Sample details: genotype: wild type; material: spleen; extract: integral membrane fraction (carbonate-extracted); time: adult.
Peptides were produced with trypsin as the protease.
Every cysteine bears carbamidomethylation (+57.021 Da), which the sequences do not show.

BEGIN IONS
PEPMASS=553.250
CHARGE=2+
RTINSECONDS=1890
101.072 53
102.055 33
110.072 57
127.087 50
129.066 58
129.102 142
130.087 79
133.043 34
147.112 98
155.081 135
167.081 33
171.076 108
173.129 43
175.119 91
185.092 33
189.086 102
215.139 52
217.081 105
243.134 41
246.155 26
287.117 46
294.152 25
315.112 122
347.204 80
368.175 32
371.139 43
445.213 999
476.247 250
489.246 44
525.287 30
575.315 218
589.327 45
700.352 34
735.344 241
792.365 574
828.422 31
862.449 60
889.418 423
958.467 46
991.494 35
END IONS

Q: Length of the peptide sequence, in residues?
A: The peptide has 10 residues.

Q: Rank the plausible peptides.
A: TDPGCVETAR
Chance of being right: 99%

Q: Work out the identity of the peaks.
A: 175.119 -> y1 | 246.155 -> y2 | 347.204 -> y3 | 476.247 -> y4 | 575.315 -> y5 | 735.344 -> y6 | 368.175 -> y6 2+ | 792.365 -> y7 | 889.418 -> y8 | 445.213 -> y8 2+ | 217.081 -> b2 | 189.086 -> a2 | 127.087 -> internal PG-CO | 155.081 -> internal PG | 315.112 -> internal PGC | 102.055 -> E immonium | 133.043 -> C(cam) immonium

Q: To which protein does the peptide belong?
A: GTPase IMAP family member 1 (Gimap1, P70224), residues 70 to 79.